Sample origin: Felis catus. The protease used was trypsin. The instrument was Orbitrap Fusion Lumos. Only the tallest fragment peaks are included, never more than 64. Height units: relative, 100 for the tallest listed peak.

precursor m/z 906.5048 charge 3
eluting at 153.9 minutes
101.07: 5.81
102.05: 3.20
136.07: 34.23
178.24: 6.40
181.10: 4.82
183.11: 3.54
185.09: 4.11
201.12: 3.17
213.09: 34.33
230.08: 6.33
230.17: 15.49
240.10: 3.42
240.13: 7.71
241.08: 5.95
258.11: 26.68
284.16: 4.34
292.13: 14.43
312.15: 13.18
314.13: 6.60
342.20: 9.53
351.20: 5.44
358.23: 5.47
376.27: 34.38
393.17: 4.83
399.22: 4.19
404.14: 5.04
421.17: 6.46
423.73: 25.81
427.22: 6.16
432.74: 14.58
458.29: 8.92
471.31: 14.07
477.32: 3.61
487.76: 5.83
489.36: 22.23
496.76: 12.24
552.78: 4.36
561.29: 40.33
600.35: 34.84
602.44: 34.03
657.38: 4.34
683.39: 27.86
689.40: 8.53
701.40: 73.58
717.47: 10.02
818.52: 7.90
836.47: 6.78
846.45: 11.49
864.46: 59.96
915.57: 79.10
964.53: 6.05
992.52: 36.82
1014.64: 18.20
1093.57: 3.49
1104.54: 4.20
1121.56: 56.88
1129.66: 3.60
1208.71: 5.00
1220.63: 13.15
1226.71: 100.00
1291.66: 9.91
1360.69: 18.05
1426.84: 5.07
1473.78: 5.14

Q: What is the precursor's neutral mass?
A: (m/z − 1.00728) × 3 = 2716.493 Da.

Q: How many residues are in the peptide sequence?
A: The peptide is 21 residues long.

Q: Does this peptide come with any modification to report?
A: Yes (a TMT 6/10/11-plex tag on the N-terminus and a TMT 6/10/11-plex tag on K21).

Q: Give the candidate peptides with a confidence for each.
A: (+229.16)-GAIETYQEVASLPDVPTDLLK(+229.16)
Match confidence: firm
Other contenders: nothing close

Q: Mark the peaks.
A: y1+ +K(+229.16) (376.27) | y2+ +L (489.36) | y3+ +L (602.44) | y4+ +D (717.47) | y5+ +T (818.52) | y6+ +P (915.57) | y6++ (458.29) | y7+ +V (1014.64) | y8+ +D (1129.66) | y9+ +P (1226.71) | y11+ +SL (1426.84) | b2+ +(+229.16)-GA (358.23) | b3+ +I (471.31) | b4+ +E (600.35) | b5+ +T (701.40) | b6+ +Y (864.46) | b7+ +Q (992.52) | b8+ +E (1121.56) | b9+ +V (1220.63) | b10+ +A (1291.66) | y9-H2O+ (1208.71) | b5-H2O+ (683.39) | b6-H2O+ (846.45) | b8-NH3+ (1104.54) | b11-H2O+ (1360.69) | b12-H2O+ (1473.78) | a6+ (836.47) | a7+ (964.53) | a8+ (1093.57) | internal SL-H2O (183.11) | internal PD-CO (185.09) | internal SL (201.12) | internal PD (213.09) | internal QE-H2O (240.10) | internal QE (258.11) | internal YQ (292.13) | internal PDV (312.15) | internal PTD (314.13) | internal DLL (342.20) | internal TYQ (393.17) | internal YQE (421.17) | internal PTDL (427.22) | imm. Q (101.07) | imm. E (102.05) | imm. Y (136.07) | whole tag (230.17)

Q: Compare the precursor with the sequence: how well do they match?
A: Expected m/z 906.5053; deviation -0.5 ppm.

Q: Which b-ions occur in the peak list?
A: b2, b3, b4, b5, b6, b7, b8, b9 and b10.

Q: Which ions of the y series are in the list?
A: y1, y2, y3, y4, y5, y6, y7, y8, y9 and y11.